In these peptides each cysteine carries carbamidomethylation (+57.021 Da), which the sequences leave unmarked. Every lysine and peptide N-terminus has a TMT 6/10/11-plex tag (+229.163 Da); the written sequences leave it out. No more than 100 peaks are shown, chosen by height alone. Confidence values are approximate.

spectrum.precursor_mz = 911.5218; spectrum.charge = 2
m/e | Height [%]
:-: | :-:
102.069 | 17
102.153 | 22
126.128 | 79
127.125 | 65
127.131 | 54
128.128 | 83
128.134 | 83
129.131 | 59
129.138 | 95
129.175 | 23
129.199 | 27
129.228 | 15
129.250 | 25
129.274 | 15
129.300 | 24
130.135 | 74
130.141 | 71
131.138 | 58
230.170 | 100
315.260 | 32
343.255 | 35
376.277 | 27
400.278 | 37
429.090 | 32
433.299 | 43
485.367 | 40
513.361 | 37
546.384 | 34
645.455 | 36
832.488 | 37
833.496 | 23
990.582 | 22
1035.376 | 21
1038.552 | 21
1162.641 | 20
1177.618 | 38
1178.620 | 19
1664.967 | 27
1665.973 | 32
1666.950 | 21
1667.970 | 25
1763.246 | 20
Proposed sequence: LGIFGDTEDVLGK - near certain, 99%
Modified residues: only the fixed ones | Theoretical neutral mass: 1821.0290 Da | Share of listed intensity explained: 72% | Cleavages seen: 8 of 12 | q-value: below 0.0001 | Measured neutral mass: 1821.029 Da | Order taken from the database: F4-D6, T7-D9
Identified fragments: tag ion at 230.170, reporter at 129.138, reporter at 128.128, reporter at 128.134, reporter at 126.128, reporter at 130.135, reporter at 130.141, reporter at 127.125, reporter at 129.131, reporter at 131.138, reporter at 127.131, y2 at 433.299, a3 at 485.367, b2 at 400.278, b6 at 832.488, b3 at 513.361, y4 at 645.455, b1 at 343.255, y3 at 546.384, a1 at 315.260, y1 at 376.277, b6 isotope at 833.496

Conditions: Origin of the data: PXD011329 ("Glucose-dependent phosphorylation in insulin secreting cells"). The material is from Rattus norvegicus. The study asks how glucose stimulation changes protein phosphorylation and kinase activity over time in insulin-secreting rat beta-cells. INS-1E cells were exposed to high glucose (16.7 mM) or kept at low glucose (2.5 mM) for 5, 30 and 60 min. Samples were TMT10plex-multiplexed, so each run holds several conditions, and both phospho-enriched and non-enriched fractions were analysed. Conditions of this sample: strain: INS-1E; material: cell lysate; medium: Krebs-Ringer bicarbonate HEPES buffer; multiplexed conditions: high glucose 16.7 mM and low glucose 2.5 mM at 5, 30 and 60 min. Proteolytic enzyme: trypsin. Run on LTQ Orbitrap Elite.